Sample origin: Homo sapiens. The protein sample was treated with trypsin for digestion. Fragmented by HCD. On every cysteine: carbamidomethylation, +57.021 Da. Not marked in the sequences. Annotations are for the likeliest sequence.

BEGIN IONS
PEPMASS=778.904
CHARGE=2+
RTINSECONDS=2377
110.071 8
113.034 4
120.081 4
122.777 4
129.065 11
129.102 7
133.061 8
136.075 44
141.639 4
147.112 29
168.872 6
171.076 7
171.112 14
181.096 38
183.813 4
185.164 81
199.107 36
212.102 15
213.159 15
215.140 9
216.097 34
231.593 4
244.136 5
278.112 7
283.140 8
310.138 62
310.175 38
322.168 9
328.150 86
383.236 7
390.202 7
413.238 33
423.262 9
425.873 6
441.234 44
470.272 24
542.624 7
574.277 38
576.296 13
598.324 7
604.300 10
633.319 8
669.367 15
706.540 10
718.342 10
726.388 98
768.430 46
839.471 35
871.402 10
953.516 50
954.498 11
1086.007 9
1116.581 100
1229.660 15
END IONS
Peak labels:
ion	m/z
y1	147.112
y3	383.236
y4	470.272
y5	598.324
y6	669.367
y7	726.388
y8	839.471
y9	953.516
y10	1116.581
y11	1229.660
b2	199.107
b3	328.150
b4	441.234
b5	604.300
b6	718.342
y1-H2O	129.102
b2-H2O	181.096
b3-H2O	310.138
a2	171.112
a4	413.238
GA internal	129.065
QS internal	216.097
YN internal	278.112
imm H	110.071
imm Y	136.075
Suggested sequence: PTEIYNLGAQSHVK, probability 99%
Modifications: none; Elemental formula: C69H109N19O22; Share of listed intensity explained: 67%; Taxon: Homo sapiens; Precursor neutral mass: 1555.793 Da; Residues the ladder does not order: P1-T2, H12-V13